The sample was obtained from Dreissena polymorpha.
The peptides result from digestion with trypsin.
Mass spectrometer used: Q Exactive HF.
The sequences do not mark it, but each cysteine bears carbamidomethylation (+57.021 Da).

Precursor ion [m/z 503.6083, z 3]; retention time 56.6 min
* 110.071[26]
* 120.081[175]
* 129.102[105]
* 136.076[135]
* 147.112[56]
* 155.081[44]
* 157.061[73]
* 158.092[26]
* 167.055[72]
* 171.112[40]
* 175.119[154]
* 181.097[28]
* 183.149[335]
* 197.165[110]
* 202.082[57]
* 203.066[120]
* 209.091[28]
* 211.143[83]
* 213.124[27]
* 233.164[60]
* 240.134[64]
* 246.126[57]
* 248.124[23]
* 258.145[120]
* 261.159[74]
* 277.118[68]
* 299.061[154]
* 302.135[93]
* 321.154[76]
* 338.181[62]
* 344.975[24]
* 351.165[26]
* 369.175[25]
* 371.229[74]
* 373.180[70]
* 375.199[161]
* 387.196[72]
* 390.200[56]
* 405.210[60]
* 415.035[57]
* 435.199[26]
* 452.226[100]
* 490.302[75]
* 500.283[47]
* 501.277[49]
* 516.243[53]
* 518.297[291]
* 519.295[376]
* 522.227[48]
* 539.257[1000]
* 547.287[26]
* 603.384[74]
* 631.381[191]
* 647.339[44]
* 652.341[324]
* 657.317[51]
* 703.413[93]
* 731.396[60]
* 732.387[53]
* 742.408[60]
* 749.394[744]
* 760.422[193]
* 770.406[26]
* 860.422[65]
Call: KEFLIEPISNYR (0.99)
Molecular formula: C70H109N17O20; Monoisotopic mass: 1507.8035 Da; Mass error: -0.3 ppm; Share of listed intensity explained: 69%; Bonds covered: 10 of 11; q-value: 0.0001; Species: Dreissena polymorpha; Precursor neutral mass: 1507.803 Da
Fragment assignments:
539.257	y4
749.394	y6
183.149	PI-28 internal
652.341	y5
518.297	b4
760.422	b6
631.381	b5
120.081	imm(F)
375.199	y6^2
175.119	y1
136.076	imm(Y)
258.145	b2
452.226	y3
211.143	PI internal
321.154	y2-17
490.302	a4
261.159	FL internal
603.384	a5
277.118	EF internal
860.422	y7-18
240.134	b2-18
338.181	y2
742.408	b6-18
233.164	FL-28 internal
405.210	b3
202.082	SN internal
390.200	EFL internal
522.227	y4-17
500.283	b4-18
158.092	y1-17
435.199	y3-17